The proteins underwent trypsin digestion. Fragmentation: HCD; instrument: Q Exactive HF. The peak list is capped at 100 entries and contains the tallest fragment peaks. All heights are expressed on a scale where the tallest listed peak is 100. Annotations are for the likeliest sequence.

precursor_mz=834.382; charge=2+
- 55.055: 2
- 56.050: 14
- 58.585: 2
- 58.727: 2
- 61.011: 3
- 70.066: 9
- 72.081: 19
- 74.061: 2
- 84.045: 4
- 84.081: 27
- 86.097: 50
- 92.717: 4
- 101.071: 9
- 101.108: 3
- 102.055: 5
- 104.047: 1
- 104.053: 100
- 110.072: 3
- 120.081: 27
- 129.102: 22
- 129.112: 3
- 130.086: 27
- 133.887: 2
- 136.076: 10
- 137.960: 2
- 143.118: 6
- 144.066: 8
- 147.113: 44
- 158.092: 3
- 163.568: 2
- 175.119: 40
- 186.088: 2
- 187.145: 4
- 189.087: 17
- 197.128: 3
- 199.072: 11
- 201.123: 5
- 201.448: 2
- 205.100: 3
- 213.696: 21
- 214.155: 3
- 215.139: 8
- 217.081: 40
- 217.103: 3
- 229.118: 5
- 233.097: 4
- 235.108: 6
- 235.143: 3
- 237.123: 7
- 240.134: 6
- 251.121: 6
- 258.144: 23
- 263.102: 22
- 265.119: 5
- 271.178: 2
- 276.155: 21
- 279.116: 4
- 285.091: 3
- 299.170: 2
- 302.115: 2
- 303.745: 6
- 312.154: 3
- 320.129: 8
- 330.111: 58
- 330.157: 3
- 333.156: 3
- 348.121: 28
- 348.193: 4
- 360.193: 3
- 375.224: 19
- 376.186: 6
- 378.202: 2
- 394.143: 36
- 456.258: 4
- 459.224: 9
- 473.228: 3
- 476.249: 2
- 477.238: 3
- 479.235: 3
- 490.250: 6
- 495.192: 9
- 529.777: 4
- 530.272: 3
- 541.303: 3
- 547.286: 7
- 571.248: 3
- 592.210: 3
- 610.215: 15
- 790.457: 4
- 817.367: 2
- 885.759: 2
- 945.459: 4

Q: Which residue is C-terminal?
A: Lysine, written K.

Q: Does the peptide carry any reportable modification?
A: No, there is none to report.

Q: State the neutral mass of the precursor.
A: By the relation M = (m/z − 1.00728) × 2, M is 1666.749 Da.

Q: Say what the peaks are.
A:
y1	147.113
y2	276.155
y3	375.224
y4	490.250
y8	945.459
y9++	529.777
b2	217.081
b3	348.121
b4	495.192
b5	610.215
y1-H2O	129.102
y1-NH3	130.086
y2-H2O	258.144
b2-H2O	199.072
b3-H2O	330.111
b5-H2O	592.210
a2	189.087
a3	320.129
internal DI-CO	201.123
internal TM-CO	205.100
internal DI	229.118
internal TM	233.097
internal FD-CO	235.108
internal MF-CO	251.121
internal FD	263.102
internal MF	279.116
internal FDI	376.186
internal MFD	394.143
internal PSRDD	571.248
immonium P	70.066
immonium V	72.081
immonium T	74.061
immonium E-H2O	84.045
immonium K-NH3	84.081
immonium L/I	86.097
immonium K	101.108
immonium E	102.055
immonium M	104.053
immonium F	120.081
immonium R	129.112

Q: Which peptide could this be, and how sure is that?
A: DTMFDIPSRDDVEK, probability 99%

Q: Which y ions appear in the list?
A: y1, y2, y3, y4, y8 and y9.

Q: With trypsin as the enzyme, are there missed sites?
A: Total missed: 1 (after R9).

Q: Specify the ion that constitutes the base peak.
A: m/z 104.053 is identified as immonium M, representing the immonium ion of methionine.